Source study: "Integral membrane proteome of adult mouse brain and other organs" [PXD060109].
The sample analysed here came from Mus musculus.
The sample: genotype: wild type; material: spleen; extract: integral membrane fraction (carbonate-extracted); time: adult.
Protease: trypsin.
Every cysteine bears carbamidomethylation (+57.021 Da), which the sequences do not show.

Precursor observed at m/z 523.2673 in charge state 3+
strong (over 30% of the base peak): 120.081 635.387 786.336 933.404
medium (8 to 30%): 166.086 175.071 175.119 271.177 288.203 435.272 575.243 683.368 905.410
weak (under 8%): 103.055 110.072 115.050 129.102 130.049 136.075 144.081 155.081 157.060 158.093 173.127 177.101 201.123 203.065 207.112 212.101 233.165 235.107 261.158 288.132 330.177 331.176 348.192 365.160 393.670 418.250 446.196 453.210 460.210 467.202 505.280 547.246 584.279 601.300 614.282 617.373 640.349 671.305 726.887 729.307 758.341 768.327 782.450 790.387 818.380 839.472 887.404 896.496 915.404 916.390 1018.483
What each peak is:
* 115.050 = internal GG
* 120.081 = imm F
* 155.081 = internal PG
* 158.093 = y1-17
* 173.127 = internal LS-28
* 175.071 = a2
* 175.119 = y1
* 201.123 = internal LS
* 203.065 = b2
* 207.112 = internal SF-28
* 212.101 = internal PGG
* 233.165 = internal FL-28
* 235.107 = internal SF
* 261.158 = internal FL
* 271.177 = y2-17
* 288.203 = y2
* 348.192 = internal FLS
* 365.160 = b7(2+)
* 393.670 = b8(2+)
* 418.250 = y3-17
* 435.272 = y3
* 446.196 = b4
* 460.210 = internal SSRE
* 467.202 = b9(2+)
* 505.280 = y4-17
* 547.246 = a5
* 575.243 = b5
* 617.373 = y5-18
* 635.387 = y5
* 683.368 = y12(2+)
* 726.887 = y13(2+)
* 729.307 = b7
* 758.341 = a8
* 768.327 = b8-18
* 782.450 = y6
* 786.336 = b8
* 839.472 = y7
* 896.496 = y8
* 905.410 = a9
* 915.404 = b9-18
* 916.390 = b9-17
* 933.404 = b9
Ranking:
  DSSREPGGFLSFLR: 99%
Chemical formula: C69H106N20O22; Monoisotopic mass: 1566.7791 Da; Cleavages seen: 11 of 13; Species: Mus musculus; Measured neutral mass: 1566.780 Da; Stretches of unproven order: S3-R4, L10-S11